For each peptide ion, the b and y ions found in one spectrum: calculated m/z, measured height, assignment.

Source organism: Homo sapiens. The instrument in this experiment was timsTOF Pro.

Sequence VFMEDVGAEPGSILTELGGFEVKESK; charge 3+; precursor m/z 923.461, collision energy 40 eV
611.819 1.00 <y11++>, 622.254 0.46 <b5>, 721.323 0.25 <b6>, 847.454 0.14 <y16++>, 923.483 0.58 <y8>, 960.502 0.73 <y18++>
980.505 0.14 <y9>, 1024.531 0.84 <y20++>, 1074.065 0.51 <y21++>, 1131.579 0.39 <y22++>, 1196.100 0.43 <y23++>, 1261.620 0.64 <y24++>
1323.679 0.15 <y12>, 1335.154 0.06 <y25++>, 1436.763 0.13 <y13>

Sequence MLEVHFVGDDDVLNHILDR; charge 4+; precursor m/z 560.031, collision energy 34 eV
290.146 0.40 <y2>, 384.212 0.77 <y6++>, 403.230 0.60 <y3>, 473.243 0.53 <b4>, 516.314 0.51 <y4>, 653.373 0.30 <y5>
662.828 0.78 <y11++>, 740.873 1.00 <y13++>, 767.416 0.59 <y6>, 814.407 0.31 <y14++>, 880.500 0.24 <y7>, 882.937 0.67 <y15++>
974.485 0.06 <b17++>, 979.568 0.14 <y8>

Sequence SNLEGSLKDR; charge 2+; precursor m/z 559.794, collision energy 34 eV
290.146 0.45 <y2>, 315.166 0.69 <b3>, 418.241 0.42 <y3>, 444.209 0.43 <b4>, 531.325 0.54 <y4>, 618.357 0.43 <y5>
675.378 0.71 <y6>, 804.421 0.79 <y7>, 917.505 1.00 <y8>

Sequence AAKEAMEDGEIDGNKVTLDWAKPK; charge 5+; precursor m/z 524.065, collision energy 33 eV
244.166 0.68 <y2>, 443.298 0.55 <y4>, 471.256 0.68 <b5>, 629.377 1.00 <y5>, 731.339 0.91 <b7>, 744.404 0.76 <y6>
885.973 0.25 <y16++>, 958.536 0.48 <y8>, 1057.604 0.15 <y9>

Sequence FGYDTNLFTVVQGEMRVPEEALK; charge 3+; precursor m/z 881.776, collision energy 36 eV
686.372 0.28 <y6>, 693.856 0.63 <y12++>, 698.278 1.00 <b6>, 743.390 0.60 <y13++>, 792.924 0.76 <y14++>, 811.362 0.43 <b7>
843.448 0.52 <y15++>, 916.982 0.27 <y16++>, 1081.070 0.46 <y19++>, 1138.583 0.73 <y20++>, 1220.115 0.63 <y21++>, 1258.646 0.20 <y11>

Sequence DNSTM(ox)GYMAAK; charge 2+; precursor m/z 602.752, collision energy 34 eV
289.187 0.69 <y3>, 420.228 1.00 <y4>, 583.291 0.45 <y5>, 640.312 0.77 <y6>, 787.348 0.90 <y7>, 888.395 0.75 <y8>
975.427 0.85 <y9>

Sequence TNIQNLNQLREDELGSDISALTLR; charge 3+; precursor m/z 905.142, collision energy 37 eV
329.182 0.59 <b3>, 389.251 0.46 <y3>, 457.241 0.11 <b4>, 502.335 0.33 <y4>, 571.283 0.44 <b5>, 573.330 0.61 <y11++>
573.372 0.71 <y5>, 598.331 1.00 <b10++>, 660.404 0.25 <y6>, 684.367 0.31 <b6>, 720.365 0.52 <b12++>, 773.488 0.29 <y7>
784.887 0.35 <b13++>, 798.410 0.19 <b7>, 837.936 0.55 <y15++>, 841.429 0.52 <b14++>, 888.515 0.22 <y8>, 894.479 0.43 <y16++>
913.456 0.29 <b16++>, 958.508 0.76 <y17++>, 970.969 0.49 <b17++>, 975.547 0.11 <y9>, 1015.529 0.49 <y18++>, 1027.511 0.06 <b18++>
1032.568 0.42 <y10>, 1039.553 0.34 <b9>, 1072.071 0.55 <y19++>, 1106.546 0.05 <b20++>, 1129.093 0.99 <y20++>, 1145.652 0.70 <y11>
1193.122 0.39 <y21++>, 1249.664 0.23 <y22++>

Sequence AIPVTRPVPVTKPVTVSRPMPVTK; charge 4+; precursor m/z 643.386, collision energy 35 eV
248.160 0.39 <y2>, 558.316 0.19 <y10++>, 656.376 1.00 <y12++>, 770.948 0.30 <y14++>, 828.476 0.27 <y7>, 869.008 0.33 <y16++>
915.508 0.06 <y8>, 1014.576 0.28 <y9>, 1115.624 0.17 <y10>, 1214.693 0.17 <y11>, 1311.745 0.10 <y12>

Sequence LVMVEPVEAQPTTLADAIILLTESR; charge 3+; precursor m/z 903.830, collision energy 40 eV
213.160 0.61 <b2>, 262.151 0.76 <y2>, 344.200 0.81 <b3>, 391.194 1.00 <y3>, 443.269 0.79 <b4>, 492.241 0.53 <y4>
572.311 0.33 <b5>, 605.325 0.37 <y5>, 669.364 0.62 <b6>, 718.409 0.48 <y6>, 768.432 0.43 <b7>, 807.459 0.74 <y15++>
831.493 0.40 <y7>, 897.475 0.34 <b8>, 944.578 0.23 <y8>, 968.512 0.42 <b9>, 1015.615 0.41 <y9>, 1069.589 0.32 <y20++>
1096.571 0.73 <b10>, 1130.642 0.14 <y10>, 1201.679 0.34 <y11>, 1314.763 0.16 <y12>, 1579.840 0.07 <b15>

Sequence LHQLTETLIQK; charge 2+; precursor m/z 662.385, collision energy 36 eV
251.150 1.00 <b2>, 379.209 0.82 <b3>, 501.340 0.87 <y4>, 602.387 0.61 <y5>, 722.383 0.67 <b6>, 823.431 0.80 <b7>
945.562 0.59 <y8>